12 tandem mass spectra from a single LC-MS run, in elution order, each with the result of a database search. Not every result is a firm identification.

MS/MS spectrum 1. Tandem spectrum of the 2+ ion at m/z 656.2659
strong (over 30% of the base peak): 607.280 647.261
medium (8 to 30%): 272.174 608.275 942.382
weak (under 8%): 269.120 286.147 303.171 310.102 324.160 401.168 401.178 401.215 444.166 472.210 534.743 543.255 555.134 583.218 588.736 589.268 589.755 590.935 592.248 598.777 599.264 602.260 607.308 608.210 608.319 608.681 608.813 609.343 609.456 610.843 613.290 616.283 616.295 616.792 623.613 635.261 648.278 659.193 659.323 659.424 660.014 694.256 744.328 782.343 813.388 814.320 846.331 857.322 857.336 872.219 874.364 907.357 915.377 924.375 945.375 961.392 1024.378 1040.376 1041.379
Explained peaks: 607.28: precursor-H3PO4^2, 647.26: precursor-H2O^2, 942.38: b9-H3PO4, 272.17: y2, 472.21: b4, 286.15: b2, 269.12: b2-NH3, 401.18: b3, 1041.38: b9 13C, 1040.38: b9, 813.39: y8-H3PO4, 694.26: y6-NH3, 613.29: y6-H3PO4, 583.22: y5
Match: ERDAEQSGS[+79.9663]PR
How sure: 85%
Alternatives: ERDAEQS[+79.9663]GSPR, probability 10%
Theoretical neutral mass: 1310.5252 Da

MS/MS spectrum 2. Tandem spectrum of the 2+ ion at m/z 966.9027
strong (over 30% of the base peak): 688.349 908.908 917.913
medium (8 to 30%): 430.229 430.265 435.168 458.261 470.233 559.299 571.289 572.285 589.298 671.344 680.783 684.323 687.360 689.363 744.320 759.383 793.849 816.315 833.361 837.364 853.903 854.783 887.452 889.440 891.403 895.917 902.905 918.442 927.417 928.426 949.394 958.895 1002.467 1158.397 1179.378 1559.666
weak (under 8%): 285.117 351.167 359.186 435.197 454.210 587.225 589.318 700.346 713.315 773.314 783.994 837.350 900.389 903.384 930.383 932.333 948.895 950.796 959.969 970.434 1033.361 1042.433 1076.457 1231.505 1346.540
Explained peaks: 917.91: precursor-H3PO4^2, 688.35: b6, 759.38: b7, 1002.47: b9, 589.30: y6-H3PO4, 458.26: b4, 430.27: a4, 887.45: b8, 816.32: y7, 833.36: y8-H3PO4, 1076.46: y10-H3PO4, 359.19: b3
Match: KETVETAQDDETSS[+79.9663]QGK
How sure: 50%
Alternatives: KETVETAQDDETS[+79.9663]SQGK, probability 40%; KETVETAQDDET[+79.9663]SSQGK, probability 10%

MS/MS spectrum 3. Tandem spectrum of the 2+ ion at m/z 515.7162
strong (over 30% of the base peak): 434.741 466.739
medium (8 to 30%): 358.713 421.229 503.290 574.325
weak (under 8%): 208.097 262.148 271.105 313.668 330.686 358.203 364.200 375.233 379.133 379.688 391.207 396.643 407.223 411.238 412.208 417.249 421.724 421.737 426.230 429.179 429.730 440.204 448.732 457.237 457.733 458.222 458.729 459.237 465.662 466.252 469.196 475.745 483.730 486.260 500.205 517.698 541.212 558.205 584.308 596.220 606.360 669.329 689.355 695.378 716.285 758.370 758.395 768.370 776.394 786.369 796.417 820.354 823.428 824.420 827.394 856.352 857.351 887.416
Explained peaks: 503.29: y4, 574.33: y5, 758.37: y7-H3PO4, 689.36: y6, 262.15: y2, 375.23: y3, 379.69: y7-H3PO4^2, 856.35: y7, 486.26: y4-NH3, 358.20: y3-NH3
Match: SSS[+79.9663]DAQLSR
How sure: 90%
Alternatives: S[+79.9663]SSDAQLSR, probability 5%
Theoretical neutral mass: 1029.4128 Da

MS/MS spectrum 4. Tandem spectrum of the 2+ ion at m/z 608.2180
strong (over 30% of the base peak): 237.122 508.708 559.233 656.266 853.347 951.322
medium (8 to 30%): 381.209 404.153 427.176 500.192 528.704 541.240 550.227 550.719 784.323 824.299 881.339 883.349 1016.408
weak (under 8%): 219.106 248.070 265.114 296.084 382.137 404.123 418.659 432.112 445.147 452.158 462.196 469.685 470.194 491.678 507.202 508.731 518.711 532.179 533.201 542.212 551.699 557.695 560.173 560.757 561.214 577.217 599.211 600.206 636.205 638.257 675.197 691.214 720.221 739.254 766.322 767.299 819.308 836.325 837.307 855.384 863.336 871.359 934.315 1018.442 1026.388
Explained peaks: 853.35: y7-H3PO4, 951.32: y7, 559.23: precursor-H3PO4^2, 237.12: a2, 508.71: y8-H3PO4^2, 656.27: y5, 784.32: y6, 541.24: y4, 1016.41: y8-H3PO4, 427.18: y7-H3PO4^2, 381.21: y3, 767.30: y6-NH3, 675.20: b5, 557.70: y8^2, 462.20: b4-H3PO4, 599.21: precursor-H2O^2, 432.11: b3, 404.12: a3, 532.18: a4, 638.26: y5-H2O, 265.11: b2, 248.07: int C[+57.0215]S, 577.22: b5-H3PO4, 560.17: b4
Match: TYS[+79.9663]QDC[+57.0215]SFK
How sure: 99%
Alternatives: nothing close
Theoretical neutral mass: 1214.4315 Da

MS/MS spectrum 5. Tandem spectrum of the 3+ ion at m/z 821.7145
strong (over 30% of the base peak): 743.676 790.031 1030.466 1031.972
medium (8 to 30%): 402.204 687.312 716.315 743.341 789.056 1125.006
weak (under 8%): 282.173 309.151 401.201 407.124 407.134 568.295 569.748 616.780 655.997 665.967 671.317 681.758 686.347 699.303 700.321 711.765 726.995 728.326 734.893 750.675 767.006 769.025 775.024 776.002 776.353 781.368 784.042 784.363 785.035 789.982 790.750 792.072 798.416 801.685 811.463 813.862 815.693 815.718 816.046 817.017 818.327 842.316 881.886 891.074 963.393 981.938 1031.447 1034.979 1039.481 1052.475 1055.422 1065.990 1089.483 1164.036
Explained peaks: 1031.97: y19^2, 789.06: precursor-H3PO4^3, 1125.01: y21^2, 816.05: precursor-NH3^3, 1089.48: y20^2, 401.20: b4, 815.72: precursor-H2O^3
Match: LTADPGGSSETSSQVLENHT[+79.9663]KPK
How sure: 20%
Alternatives: LTADPGGSS[+79.9663]ETSSQVLENHTKPK, probability 10%; LTADPGGS[+79.9663]SETSSQVLENHTKPK, probability 10%; LTADPGGSSETSS[+79.9663]QVLENHTKPK, probability 10%; something unlisted, probability 50%

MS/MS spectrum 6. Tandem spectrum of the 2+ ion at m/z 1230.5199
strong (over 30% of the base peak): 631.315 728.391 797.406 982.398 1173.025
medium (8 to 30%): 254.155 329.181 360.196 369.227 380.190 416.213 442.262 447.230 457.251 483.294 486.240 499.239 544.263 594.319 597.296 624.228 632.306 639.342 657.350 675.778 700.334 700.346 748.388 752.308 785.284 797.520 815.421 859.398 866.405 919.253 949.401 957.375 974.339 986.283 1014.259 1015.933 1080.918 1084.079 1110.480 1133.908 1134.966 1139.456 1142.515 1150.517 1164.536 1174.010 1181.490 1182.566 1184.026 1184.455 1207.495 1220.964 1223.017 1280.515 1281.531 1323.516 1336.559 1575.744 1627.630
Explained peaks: 631.32: y6, 728.39: b8, 982.40: y9, 797.41: b9-H2O, 639.34: b7-H2O, 360.20: y3, 447.23: y4, 815.42: b9, 657.35: b7, 957.38: y19-H2O^2, 1280.52: y13, 1627.63: y16-H2O, 700.33: y7-H3PO4
Match: ALSSAVQASPTS[+79.9663]PGGSPSS[+79.9663]PSSGQR
How sure: 70%
Alternatives: ALSSAVQAS[+79.9663]PTSPGGSPSS[+79.9663]PSSGQR, probability 10%; ALSSAVQASPTSPGGS[+79.9663]PSS[+79.9663]PSSGQR, probability 5%; something unlisted, probability 15%

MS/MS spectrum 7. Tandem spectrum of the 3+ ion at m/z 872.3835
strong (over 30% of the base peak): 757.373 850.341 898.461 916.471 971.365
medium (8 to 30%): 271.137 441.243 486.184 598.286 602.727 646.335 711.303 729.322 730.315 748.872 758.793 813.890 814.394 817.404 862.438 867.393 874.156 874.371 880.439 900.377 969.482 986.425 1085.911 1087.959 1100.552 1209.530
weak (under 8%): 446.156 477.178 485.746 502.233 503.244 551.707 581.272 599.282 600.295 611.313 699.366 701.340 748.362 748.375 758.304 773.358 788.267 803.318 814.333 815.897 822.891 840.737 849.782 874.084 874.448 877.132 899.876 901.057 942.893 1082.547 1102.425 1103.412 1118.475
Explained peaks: 971.37: y8, 850.34: y15^2, 898.46: b10-H2O, 916.47: b10, 486.18: y8^2, 817.40: b9, 900.38: y16^2 13C, 271.14: b3, 441.24: b5, 1087.96: y20^2, 1100.55: b12, 758.30: y13^2, 899.88: y16^2, 611.31: b7-H2O, 551.71: y9^2, 1082.55: b12-H2O, 477.18: y8-H2O^2
Match: AQAVASTSTVPSPSQTMPSC[+57.0215]TS[+79.9663]PSR
How sure: 70%
Alternatives: AQAVASTSTVPSPSQTMPSC[+57.0215]TSPS[+79.9663]R, probability 5%; AQAVASTSTVPSPSQTMPSC[+57.0215]T[+79.9663]SPSR, probability 5%; something unlisted, probability 20%

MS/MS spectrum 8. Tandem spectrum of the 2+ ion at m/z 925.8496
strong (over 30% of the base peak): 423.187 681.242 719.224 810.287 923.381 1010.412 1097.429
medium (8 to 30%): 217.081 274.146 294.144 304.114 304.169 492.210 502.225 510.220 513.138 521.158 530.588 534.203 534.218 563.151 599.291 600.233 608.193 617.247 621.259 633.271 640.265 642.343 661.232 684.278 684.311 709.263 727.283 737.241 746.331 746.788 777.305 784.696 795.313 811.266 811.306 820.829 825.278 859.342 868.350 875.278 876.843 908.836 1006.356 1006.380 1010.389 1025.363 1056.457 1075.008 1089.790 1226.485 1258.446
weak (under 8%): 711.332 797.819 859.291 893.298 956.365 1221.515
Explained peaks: 810.29: y6, 1097.43: y9, 681.24: y5, 923.38: y7, 1010.41: y8, 608.19: b5-NH3, 534.22: y4, 521.16: b4-NH3, 737.24: b6-NH3, 1226.49: y10, 304.11: int SES
Match: QLS[+79.9663]ESESSLEM[+15.9949]DDER
How sure: 80%
Alternatives: QLSES[+79.9663]ESSLEM[+15.9949]DDER, probability 15%

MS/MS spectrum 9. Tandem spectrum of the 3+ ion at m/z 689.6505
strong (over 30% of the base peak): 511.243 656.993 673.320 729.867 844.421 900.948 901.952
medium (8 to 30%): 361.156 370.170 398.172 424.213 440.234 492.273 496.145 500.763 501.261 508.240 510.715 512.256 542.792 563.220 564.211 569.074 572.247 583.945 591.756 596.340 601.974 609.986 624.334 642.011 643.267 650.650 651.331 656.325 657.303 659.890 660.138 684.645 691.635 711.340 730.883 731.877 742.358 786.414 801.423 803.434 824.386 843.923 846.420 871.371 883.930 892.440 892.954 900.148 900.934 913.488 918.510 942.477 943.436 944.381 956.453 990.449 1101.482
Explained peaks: 729.87: y13^2, 656.99: precursor-H3PO4^3, 673.32: y12^2, 511.24: b5-H3PO4, 900.95: y16^2, 786.41: y14^2, 398.17: b4-H3PO4, 624.33: b6-H3PO4, 843.92: y15^2, 496.15: b4, 440.23: y4, 892.44: y16-NH3^2, 500.76: y9^2, 913.49: y8
Match: S[+79.9663]VNDLLDETSTFKPGHAR
How sure: 90%
Alternatives: nothing close
Theoretical neutral mass: 2065.9470 Da

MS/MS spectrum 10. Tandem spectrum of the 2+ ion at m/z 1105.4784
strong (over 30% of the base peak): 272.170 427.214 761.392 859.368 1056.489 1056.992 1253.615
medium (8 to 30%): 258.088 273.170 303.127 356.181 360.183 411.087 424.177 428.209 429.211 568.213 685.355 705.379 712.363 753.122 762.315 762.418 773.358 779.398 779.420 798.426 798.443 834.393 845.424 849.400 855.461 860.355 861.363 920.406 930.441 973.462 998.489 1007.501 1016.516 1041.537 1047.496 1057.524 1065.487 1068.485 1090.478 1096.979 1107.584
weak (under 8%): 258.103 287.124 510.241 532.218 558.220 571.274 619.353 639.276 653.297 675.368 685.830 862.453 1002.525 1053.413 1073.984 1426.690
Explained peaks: 859.37: y7, 1056.99: precursor-H3PO4^2 13C, 761.39: y7-H3PO4, 1056.49: precursor-H3PO4^2, 272.17: y2, 1253.62: b12-H3PO4, 855.46: b9, 773.36: b14^2, 685.36: b7, 798.44: b8, 1096.98: precursor-NH3^2, 762.32: y6, 568.21: y4, 920.41: y16-H3PO4^2, 1041.54: b10
Match: KGSPVSEIGWET[+79.9663]PPPES[+79.9663]PR
How sure: 99%
Alternatives: nothing close
Theoretical neutral mass: 2208.9494 Da

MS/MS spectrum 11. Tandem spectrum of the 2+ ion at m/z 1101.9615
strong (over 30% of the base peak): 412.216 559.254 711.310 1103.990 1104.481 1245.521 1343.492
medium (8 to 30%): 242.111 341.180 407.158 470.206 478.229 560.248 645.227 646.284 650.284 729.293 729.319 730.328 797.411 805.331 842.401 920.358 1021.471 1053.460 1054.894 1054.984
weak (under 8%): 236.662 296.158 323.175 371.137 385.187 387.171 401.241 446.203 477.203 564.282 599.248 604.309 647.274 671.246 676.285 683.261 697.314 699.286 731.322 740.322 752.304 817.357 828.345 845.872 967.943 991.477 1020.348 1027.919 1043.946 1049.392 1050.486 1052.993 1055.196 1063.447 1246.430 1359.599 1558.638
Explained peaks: 412.22: b4, 1343.49: y11, 1245.52: y11-H3PO4, 559.25: b5, 341.18: b3, 842.40: b8-H2O, 730.33: y13-H3PO4^2, 242.11: b2, 478.23: y4, 646.28: b6, 805.33: y7-H3PO4, 729.32: b7-H2O, 407.16: int AM[+15.9949]ST, 645.23: y5, 920.36: y8-H3PO4, 1049.39: y9-H3PO4, 676.29: y6-H3PO4, 1246.43: y10, 446.20: int QVAM[+15.9949], 323.18: b3-H2O
Match: [+42.0106]-AQVAM[+15.9949]STLPVEDEES[+79.9663]SESR
How sure: 80%
Alternatives: [+42.0106]-AQVAM[+15.9949]STLPVEDEESSES[+79.9663]R, probability 10%; [+42.0106]-AQVAM[+15.9949]STLPVEDEESS[+79.9663]ESR, probability 5%

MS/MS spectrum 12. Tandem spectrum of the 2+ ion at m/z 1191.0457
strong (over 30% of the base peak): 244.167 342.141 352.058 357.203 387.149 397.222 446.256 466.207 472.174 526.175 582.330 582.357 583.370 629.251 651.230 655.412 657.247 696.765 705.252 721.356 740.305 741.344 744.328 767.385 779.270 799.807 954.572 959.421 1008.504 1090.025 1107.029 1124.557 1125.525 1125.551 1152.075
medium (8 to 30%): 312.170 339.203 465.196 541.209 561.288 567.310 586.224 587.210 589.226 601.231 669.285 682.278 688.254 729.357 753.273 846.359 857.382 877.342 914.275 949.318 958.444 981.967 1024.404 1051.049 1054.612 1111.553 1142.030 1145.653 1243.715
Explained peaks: 582.36: y5, 244.17: y2, 954.57: y9
Match: C[+57.0215]PQNSSGETVTS[+79.9663]VTSLAPLQPK
How sure: 20%
Alternatives: C[+57.0215]PQNSSGETVT[+79.9663]SVTSLAPLQPK, probability 15%; C[+57.0215]PQNS[+79.9663]SGETVTSVTSLAPLQPK, probability 10%; C[+57.0215]PQNSSGET[+79.9663]VTSVTSLAPLQPK, probability 5%; something unlisted, probability 50%

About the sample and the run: The sample comes from Homo sapiens. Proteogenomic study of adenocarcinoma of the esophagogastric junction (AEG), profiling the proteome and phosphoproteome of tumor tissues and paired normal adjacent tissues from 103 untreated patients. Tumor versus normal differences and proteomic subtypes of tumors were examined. The protease used was trypsin. Instrument | autoflex.